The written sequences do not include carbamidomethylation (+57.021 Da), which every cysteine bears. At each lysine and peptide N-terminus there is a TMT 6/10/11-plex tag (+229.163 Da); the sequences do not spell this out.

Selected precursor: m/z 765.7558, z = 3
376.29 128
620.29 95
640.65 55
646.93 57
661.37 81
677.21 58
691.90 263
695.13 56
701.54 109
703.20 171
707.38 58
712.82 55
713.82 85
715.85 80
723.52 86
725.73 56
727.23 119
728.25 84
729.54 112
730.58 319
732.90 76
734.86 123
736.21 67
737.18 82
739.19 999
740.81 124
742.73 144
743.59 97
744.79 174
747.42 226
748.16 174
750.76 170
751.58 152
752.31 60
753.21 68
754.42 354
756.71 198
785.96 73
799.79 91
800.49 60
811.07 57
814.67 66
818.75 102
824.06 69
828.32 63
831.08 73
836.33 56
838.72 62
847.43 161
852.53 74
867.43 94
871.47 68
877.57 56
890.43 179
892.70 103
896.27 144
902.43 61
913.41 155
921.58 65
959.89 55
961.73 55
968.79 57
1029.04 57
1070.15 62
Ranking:
- EVVYRDYIDISVAVATPR (more likely than not)
- EELGGDVKMESTSPK at M+1 (less likely)
The fragments do not clearly separate these candidates.
Explained peaks, taking the likeliest candidate: 691.90 b_9++, 913.41 y_9, 701.54 y_13-H2O++, 800.49 y_8

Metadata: The sample under study is from Mus musculus. Peptides were generated by digestion with trypsin. Fragmentation was carried out by CID. Fragments were measured at unit resolution, so match them within 0.5 m/z.